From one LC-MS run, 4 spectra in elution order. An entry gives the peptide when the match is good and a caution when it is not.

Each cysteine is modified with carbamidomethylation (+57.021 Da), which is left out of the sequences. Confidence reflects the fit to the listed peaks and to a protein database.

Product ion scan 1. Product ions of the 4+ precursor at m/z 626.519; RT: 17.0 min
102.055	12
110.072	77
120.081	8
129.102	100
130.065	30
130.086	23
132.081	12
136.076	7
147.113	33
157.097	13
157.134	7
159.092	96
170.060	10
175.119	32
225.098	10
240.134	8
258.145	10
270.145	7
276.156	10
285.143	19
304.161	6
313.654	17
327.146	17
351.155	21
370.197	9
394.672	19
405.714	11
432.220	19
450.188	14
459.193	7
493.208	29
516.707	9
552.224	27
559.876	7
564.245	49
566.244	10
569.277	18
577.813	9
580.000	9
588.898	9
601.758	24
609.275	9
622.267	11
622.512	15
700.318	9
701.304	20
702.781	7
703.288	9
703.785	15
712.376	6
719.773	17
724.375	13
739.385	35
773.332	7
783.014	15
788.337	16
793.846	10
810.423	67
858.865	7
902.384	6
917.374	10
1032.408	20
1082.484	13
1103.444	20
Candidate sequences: unassigned
Observed mass: 2502.047 Da

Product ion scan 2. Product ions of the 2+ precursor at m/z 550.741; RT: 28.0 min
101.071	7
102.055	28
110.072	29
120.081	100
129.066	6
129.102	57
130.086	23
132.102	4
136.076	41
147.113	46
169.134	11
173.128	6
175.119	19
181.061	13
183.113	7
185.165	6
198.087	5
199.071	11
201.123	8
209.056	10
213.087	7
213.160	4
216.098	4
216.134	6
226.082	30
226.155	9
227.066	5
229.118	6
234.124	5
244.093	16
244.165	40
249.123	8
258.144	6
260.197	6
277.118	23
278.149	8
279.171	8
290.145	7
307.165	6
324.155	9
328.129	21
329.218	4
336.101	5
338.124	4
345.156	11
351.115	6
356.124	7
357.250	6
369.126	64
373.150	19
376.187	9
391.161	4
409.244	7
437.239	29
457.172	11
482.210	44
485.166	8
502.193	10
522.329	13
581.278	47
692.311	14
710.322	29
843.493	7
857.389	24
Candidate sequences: not identified
Observed mass: 1099.467 Da

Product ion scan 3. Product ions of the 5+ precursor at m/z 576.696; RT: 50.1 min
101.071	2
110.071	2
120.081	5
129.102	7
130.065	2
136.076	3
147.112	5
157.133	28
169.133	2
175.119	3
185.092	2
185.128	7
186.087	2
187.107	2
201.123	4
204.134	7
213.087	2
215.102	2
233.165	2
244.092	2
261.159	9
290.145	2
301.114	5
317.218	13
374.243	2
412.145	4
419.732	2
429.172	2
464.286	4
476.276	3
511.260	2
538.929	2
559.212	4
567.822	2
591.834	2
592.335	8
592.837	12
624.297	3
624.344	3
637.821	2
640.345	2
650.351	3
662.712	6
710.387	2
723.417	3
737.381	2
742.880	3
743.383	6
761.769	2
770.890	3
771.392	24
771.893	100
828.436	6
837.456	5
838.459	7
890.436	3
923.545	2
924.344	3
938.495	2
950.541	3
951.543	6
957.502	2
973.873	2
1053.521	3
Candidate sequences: {"RPQELVNLLSDPDQGVEVTGHFETAK": "90%"}
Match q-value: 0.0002 | Observed mass: 2878.444 Da | Order not fixed by the main ion series: R1-E4, L9-D11, P12-Q14, G15-V18, T19-A25
Annotated peaks:
101.071	2	immonium Q
110.071	2	immonium H
120.081	5	immonium F
129.102	7	y1-H2O
130.065	2	n/a
136.076	3	n/a
147.112	5	y1
157.133	28	n/a
169.133	2	n/a
175.119	3	n/a
185.092	2	n/a
185.128	7	n/a
186.087	2	n/a
187.107	2	n/a
201.123	4	y2-NH3
204.134	7	n/a
213.087	2	n/a
215.102	2	n/a
233.165	2	n/a
244.092	2	n/a
261.159	9	n/a
290.145	2	n/a
301.114	5	n/a
317.218	13	n/a
374.243	2	n/a
412.145	4	n/a
419.732	2	n/a
429.172	2	n/a
464.286	4	n/a
476.276	3	n/a
511.260	2	b4
538.929	2	y15+++
559.212	4	n/a
567.822	2	n/a
591.834	2	n/a
592.335	8	n/a
592.837	12	n/a
624.297	3	n/a
624.344	3	b5
637.821	2	y12++
640.345	2	n/a
650.351	3	n/a
662.712	6	n/a
710.387	2	n/a
723.417	3	b6
737.381	2	n/a
742.880	3	n/a
743.383	6	n/a
761.769	2	n/a
770.890	3	n/a
771.392	24	n/a
771.893	100	n/a
828.436	6	n/a
837.456	5	b7
838.459	7	n/a
890.436	3	y8
923.545	2	n/a
924.344	3	n/a
938.495	2	n/a
950.541	3	b8
951.543	6	n/a
957.502	2	n/a
973.873	2	n/a
1053.521	3	n/a

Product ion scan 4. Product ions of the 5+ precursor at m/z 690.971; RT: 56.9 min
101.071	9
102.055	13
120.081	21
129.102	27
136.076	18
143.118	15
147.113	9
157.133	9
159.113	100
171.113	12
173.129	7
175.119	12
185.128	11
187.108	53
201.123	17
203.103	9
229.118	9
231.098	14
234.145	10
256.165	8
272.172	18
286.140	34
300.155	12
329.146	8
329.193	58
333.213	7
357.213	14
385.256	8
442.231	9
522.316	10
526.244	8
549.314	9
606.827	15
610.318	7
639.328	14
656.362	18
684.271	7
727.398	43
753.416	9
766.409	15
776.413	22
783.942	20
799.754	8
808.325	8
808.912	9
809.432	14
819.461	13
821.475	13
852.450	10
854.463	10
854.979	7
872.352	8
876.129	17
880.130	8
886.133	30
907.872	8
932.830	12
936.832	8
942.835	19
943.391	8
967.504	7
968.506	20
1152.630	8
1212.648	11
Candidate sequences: not identified
Observed mass: 3449.819 Da

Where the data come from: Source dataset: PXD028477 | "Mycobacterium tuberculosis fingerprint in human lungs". Organisms in this study: Homo sapiens and Mycobacterium tuberculosis H37Rv. Proof-of-concept study testing whether pulmonary tuberculosis can be diagnosed from exhaled breath condensate (EBC) by detecting Mycobacterium tuberculosis lipids, lipoarabinomannan and proteins. Label-free proteomics compared individual EBCs from smear-positive adult TB patients and culture- or smear-positive children with healthy adults, healthy children and adults with bacterial pneumonia, and followed some children during anti-TB treatment. The sample: material: exhaled breath condensate; extract: total protein, trypsin digest. Digestion: trypsin. Recorded on Q Exactive HF-X.